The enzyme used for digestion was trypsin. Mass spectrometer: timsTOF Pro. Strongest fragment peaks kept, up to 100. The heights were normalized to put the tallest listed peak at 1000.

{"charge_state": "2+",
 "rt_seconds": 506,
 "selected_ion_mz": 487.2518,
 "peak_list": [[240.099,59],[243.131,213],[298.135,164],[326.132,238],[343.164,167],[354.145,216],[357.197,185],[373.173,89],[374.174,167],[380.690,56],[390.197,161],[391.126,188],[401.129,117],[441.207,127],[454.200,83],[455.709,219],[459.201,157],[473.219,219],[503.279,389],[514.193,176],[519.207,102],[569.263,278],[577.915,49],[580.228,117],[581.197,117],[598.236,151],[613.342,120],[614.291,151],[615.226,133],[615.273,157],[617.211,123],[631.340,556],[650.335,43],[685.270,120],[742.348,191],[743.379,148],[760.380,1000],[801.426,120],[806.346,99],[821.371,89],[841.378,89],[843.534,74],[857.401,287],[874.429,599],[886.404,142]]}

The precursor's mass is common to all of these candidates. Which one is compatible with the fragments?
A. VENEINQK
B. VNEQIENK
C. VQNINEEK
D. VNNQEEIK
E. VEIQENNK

The answer is B. Count of matched b and y ions: 3 for A, 7 for B, 1 for C, 3 for D and 1 for E.

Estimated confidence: 0.99
Labelled peaks:
760.380: y6
874.429: y7
631.340: y5
503.279: y4
857.401: y7-NH3
326.132: b3-NH3
243.131: internal-IE
343.164: b3
390.197: y3
373.173: y3-NH3
454.200: b4-NH3
380.690: y6^2+